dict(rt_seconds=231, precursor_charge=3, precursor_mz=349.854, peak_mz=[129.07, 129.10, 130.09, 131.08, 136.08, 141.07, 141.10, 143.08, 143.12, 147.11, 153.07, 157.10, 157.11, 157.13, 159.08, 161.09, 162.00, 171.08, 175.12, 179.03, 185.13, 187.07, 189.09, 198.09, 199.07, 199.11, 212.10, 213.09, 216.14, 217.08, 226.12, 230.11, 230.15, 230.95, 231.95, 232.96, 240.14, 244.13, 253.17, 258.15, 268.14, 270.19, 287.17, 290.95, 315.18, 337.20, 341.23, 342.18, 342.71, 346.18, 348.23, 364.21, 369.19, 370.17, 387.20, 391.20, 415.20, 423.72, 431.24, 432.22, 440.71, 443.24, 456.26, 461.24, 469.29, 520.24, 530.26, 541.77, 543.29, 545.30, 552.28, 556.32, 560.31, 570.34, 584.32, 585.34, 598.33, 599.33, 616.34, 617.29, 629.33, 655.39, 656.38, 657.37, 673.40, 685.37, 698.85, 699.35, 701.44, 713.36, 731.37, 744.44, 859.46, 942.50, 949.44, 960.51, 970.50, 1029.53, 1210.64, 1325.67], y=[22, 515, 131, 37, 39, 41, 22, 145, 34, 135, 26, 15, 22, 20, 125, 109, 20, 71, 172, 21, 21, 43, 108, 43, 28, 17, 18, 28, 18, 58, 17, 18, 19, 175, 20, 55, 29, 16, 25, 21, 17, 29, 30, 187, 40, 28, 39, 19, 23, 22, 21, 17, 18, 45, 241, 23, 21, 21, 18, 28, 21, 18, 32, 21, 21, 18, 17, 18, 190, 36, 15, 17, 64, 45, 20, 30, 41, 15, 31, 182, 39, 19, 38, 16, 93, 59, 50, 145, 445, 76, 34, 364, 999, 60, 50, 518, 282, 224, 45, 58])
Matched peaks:
| m/z | ion |
|---|---|
| 129.10 | y1-H2O |
| 130.09 | y1-NH3 |
| 147.11 | y1 |
| 161.09 | a2 |
| 171.08 | b2-H2O |
| 189.09 | b2 |
| 258.15 | y2-H2O |
| 337.20 | y5(2+) |
| 341.23 | internal-ALR |
| 364.21 | y6-NH3(2+) |
| 456.26 | internal-DALR |
| 469.29 | internal-ALRQ |
| 543.29 | y4-NH3 |
| 560.31 | y4 |
| 655.39 | y5-H2O |
| 656.38 | y5-NH3 |
| 673.40 | y5 |
| 744.44 | y6 |
| 859.46 | y7 |
| 942.50 | y8-H2O |
| 960.51 | y8 |
Ranking:
1) STDALRQEK (0.99)
Mods: none | Monoisotopic mass: 1046.5356 Da | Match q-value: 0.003 | Precursor neutral mass: 1046.540 Da | Stretches of unproven order: R6-E8

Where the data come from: Proteins were subjected to digestion with trypsin. MS/MS acquired on Q Exactive.